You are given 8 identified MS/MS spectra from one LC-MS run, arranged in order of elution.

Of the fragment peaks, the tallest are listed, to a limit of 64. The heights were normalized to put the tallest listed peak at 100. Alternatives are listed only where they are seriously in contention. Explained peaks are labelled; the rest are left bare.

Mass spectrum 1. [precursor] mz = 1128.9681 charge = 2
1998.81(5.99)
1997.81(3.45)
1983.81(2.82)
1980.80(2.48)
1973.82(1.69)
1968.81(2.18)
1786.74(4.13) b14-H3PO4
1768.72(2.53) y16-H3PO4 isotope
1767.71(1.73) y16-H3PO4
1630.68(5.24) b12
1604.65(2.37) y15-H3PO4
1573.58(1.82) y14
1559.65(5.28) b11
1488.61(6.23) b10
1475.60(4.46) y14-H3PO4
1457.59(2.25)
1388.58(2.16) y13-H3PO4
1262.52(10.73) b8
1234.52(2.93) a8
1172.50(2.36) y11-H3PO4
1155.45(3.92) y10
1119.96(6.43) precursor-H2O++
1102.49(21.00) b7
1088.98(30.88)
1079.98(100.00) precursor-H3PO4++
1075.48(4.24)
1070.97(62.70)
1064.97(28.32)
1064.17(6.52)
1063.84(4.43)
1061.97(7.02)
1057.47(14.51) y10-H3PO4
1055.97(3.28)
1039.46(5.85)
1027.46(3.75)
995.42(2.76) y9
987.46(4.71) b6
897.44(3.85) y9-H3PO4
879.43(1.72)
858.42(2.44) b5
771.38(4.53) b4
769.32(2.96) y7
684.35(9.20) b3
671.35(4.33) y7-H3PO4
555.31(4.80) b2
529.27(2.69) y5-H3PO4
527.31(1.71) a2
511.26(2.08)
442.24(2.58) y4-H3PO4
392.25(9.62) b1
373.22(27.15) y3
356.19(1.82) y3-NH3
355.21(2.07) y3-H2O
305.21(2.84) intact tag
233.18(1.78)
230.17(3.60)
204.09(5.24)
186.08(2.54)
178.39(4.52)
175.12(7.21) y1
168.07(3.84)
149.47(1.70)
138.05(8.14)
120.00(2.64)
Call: (+304.21)-SYESSEDC(+57.02)PEAASS(+79.97)PTR - fairly high, 95%
Share of listed intensity explained: 58% | Bond coverage: 13 of 16 | Order not shown by the fragments: P9-E10, S13-S14, P15-T16

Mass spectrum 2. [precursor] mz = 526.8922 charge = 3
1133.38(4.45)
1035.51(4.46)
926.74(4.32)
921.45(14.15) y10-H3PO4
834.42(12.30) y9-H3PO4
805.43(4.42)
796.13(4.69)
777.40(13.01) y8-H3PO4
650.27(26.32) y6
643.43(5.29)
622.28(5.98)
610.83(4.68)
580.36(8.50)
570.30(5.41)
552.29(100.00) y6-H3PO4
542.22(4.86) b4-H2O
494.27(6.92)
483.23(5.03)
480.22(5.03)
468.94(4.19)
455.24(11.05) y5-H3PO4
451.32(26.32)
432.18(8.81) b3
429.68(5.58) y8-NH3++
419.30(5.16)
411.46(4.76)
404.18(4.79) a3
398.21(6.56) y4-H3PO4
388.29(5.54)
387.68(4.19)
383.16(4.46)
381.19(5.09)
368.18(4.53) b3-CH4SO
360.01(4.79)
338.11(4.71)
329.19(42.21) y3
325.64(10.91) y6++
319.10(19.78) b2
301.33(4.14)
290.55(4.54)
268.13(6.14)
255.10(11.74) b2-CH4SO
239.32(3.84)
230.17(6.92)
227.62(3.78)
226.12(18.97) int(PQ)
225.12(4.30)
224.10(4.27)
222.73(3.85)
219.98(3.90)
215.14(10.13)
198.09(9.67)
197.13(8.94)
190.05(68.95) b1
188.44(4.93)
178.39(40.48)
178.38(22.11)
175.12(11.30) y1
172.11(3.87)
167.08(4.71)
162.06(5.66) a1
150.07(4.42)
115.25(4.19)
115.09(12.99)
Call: (+42.01)-M(+15.99)EIQSGPQPGS(+79.97)PGR - high, 99%
Share of listed intensity explained: 56% | Bond coverage: 6 of 13 | Order not shown by the fragments: Q4-Q8, P9-S11, P12-G13

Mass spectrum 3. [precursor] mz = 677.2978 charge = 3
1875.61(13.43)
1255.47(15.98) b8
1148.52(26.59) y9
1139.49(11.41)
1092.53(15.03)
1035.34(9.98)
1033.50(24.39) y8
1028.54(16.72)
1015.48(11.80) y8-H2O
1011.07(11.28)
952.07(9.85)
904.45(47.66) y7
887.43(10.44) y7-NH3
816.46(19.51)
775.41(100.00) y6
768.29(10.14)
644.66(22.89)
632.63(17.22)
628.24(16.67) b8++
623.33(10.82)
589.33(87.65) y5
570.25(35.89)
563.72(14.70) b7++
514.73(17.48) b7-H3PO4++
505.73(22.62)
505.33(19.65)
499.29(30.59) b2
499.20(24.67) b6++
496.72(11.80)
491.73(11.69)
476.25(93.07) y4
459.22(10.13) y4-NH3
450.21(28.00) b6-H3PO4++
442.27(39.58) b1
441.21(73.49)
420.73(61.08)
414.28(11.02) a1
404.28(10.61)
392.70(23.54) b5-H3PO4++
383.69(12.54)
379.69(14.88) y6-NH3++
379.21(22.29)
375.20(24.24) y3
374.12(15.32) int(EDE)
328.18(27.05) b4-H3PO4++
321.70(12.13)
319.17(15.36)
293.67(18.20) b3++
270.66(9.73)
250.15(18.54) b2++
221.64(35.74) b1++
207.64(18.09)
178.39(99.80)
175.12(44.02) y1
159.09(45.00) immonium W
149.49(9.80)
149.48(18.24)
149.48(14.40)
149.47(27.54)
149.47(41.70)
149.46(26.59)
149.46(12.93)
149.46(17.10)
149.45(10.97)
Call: (+304.21)-HGSS(+79.97)EDEEWLTAER - fairly high, 90% / (+304.21)-HGS(+79.97)SEDEEWLTAER - very low, 10%
Share of listed intensity explained: 53% | Bond coverage: 11 of 13 | Order not shown by the fragments: S4-E5, A12-E13

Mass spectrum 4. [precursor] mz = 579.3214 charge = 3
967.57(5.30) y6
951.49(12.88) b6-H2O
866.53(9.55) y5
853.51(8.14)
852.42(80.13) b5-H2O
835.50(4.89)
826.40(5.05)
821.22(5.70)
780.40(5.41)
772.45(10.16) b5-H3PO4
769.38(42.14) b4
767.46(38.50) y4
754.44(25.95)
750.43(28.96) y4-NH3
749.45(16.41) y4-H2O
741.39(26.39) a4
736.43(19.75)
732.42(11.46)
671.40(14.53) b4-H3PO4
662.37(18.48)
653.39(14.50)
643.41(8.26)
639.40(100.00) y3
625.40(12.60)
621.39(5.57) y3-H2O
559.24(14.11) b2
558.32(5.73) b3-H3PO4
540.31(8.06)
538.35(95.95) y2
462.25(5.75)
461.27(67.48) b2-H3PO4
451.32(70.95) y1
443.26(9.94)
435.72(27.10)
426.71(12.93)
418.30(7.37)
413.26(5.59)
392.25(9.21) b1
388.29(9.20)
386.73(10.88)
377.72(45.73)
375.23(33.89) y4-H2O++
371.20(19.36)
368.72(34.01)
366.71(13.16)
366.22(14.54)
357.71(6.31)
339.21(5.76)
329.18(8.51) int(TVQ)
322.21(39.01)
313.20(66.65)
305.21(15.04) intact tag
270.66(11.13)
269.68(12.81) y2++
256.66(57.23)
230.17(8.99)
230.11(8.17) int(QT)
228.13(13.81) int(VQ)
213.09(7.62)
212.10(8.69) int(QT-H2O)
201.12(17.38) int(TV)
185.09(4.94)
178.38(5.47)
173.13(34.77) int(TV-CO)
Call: (+304.21)-SS(+79.97)PITVQTSK(+304.21) - high, 98%
Share of listed intensity explained: 58% | Bond coverage: 8 of 9 | Order not shown by the fragments: P3-I4

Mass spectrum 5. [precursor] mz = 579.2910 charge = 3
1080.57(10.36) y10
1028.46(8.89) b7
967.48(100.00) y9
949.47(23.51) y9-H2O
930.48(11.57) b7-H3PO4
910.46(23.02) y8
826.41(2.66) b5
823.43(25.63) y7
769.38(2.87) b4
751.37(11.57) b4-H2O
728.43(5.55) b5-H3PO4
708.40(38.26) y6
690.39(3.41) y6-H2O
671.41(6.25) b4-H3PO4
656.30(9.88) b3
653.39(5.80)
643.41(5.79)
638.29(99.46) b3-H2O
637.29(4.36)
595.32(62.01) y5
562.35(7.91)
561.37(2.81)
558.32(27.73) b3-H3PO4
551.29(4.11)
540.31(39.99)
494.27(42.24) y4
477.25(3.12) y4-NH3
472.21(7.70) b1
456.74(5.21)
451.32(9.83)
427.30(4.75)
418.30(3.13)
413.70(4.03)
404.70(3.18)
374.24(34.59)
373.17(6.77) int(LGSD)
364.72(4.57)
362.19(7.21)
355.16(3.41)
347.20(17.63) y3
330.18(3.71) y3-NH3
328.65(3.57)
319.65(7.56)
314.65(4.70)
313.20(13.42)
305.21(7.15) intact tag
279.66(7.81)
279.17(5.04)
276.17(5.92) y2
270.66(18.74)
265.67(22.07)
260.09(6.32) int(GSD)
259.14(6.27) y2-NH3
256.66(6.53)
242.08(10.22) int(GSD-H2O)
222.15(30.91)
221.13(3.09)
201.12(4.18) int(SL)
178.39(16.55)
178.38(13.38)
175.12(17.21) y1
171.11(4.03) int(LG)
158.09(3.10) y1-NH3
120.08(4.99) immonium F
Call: (+304.21)-S(+79.97)PSLGSDLTFATR - high, 99%
Share of listed intensity explained: 67% | Bond coverage: 11 of 12 | Order not shown by the fragments: P2-S3

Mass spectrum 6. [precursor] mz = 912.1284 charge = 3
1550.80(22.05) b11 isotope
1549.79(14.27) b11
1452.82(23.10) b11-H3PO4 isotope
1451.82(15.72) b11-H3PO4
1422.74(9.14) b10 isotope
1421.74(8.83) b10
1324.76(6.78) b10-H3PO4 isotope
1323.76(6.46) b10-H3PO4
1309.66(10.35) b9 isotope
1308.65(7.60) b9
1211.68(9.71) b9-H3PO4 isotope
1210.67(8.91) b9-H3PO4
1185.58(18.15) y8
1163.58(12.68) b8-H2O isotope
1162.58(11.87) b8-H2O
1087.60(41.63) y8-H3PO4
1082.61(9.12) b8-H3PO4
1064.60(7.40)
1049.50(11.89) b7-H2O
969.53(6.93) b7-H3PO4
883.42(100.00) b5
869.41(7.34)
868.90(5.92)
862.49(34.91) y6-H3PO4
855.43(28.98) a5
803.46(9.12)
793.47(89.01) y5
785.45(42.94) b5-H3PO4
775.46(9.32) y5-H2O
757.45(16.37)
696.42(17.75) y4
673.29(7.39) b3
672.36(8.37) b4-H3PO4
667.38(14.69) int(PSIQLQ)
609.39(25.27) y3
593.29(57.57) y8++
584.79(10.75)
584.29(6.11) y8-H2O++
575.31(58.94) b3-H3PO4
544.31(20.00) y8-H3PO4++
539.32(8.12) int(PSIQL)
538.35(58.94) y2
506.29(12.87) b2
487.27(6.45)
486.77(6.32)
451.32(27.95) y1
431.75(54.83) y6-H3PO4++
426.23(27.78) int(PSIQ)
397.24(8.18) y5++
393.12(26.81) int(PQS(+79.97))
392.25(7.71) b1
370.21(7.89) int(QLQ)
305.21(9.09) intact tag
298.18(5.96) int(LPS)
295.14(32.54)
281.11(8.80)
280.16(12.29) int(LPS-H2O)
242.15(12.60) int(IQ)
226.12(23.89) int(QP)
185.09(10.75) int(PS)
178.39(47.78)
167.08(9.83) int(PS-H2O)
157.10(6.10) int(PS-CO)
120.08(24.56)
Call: (+304.21)-SNS(+79.97)PLPSIQLQPQS(+79.97)PSASK(+304.21) - high, 99%
Share of listed intensity explained: 86% | Bond coverage: 12 of 18 | Order not shown by the fragments: P4-L5, P6-Q9, P12-S14

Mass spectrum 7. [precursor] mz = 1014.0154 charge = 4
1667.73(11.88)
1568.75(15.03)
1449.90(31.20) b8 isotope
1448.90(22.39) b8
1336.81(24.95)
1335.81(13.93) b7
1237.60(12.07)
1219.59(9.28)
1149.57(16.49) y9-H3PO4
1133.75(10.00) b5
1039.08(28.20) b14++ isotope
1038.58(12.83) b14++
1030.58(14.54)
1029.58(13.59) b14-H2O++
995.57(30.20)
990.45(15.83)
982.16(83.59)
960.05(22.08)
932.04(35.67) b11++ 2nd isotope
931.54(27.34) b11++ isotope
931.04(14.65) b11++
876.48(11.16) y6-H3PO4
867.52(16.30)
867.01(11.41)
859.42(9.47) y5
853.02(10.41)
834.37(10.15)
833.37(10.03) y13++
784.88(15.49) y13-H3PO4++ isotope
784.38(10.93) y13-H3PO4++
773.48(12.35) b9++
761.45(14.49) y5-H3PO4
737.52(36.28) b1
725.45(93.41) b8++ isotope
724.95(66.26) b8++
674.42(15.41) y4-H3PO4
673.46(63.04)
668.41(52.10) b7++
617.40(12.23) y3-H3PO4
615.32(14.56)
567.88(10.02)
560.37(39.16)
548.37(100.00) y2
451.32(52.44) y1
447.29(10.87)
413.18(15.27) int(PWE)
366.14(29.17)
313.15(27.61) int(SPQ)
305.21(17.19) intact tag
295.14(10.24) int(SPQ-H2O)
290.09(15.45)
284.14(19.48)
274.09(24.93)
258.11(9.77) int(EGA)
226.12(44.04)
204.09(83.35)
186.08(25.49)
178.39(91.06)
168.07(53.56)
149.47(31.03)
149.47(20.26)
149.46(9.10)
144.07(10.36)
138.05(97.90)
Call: (+304.21)-K(+304.21)PSLVSDLPWEGASPQSPSFSGSEDSGS(+79.97)PK(+304.21) - high, 98%
Share of listed intensity explained: 45% | Bond coverage: 11 of 29 | Order not shown by the fragments: P2-V5, S6-D7, W10-E11, G12-S14, P15-S17, P18-D25, S26-S28

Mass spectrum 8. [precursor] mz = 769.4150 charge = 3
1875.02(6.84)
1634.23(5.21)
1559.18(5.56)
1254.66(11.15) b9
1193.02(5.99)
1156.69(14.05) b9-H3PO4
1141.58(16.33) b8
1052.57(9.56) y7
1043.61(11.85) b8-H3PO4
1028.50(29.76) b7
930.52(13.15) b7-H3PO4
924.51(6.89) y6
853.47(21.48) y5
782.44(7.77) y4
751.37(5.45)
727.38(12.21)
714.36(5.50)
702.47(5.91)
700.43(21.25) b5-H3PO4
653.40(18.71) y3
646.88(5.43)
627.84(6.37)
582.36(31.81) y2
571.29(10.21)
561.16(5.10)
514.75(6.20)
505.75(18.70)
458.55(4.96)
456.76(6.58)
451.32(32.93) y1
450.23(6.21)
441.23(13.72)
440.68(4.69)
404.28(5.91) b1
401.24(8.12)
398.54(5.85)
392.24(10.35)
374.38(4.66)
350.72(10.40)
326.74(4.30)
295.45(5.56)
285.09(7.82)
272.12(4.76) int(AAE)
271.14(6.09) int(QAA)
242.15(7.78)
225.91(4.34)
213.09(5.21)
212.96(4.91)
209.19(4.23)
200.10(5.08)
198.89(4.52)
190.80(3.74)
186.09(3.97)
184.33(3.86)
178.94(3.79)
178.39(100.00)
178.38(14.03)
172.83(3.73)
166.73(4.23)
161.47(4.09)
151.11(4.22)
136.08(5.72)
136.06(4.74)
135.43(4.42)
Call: (+304.21)-VAGS(+79.97)VTELIQAAEAMK(+304.21) - fairly high, 95%
Share of listed intensity explained: 40% | Bond coverage: 10 of 15 | Order not shown by the fragments: A2-E7

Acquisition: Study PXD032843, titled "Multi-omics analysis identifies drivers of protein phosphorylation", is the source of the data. Taxonomy: Mus musculus. Recorded for this sample: strain: Collaborative Cross strains (mixed in multiplex); material: kidney; treatment: fasted 6 hours; extract: Fe-NTA phosphopeptide enrichment; multiplexed samples: male and female mice of 58 Collaborative Cross strains plus pooled reference. Digestion protease: trypsin. Note that fragmentation was by HCD.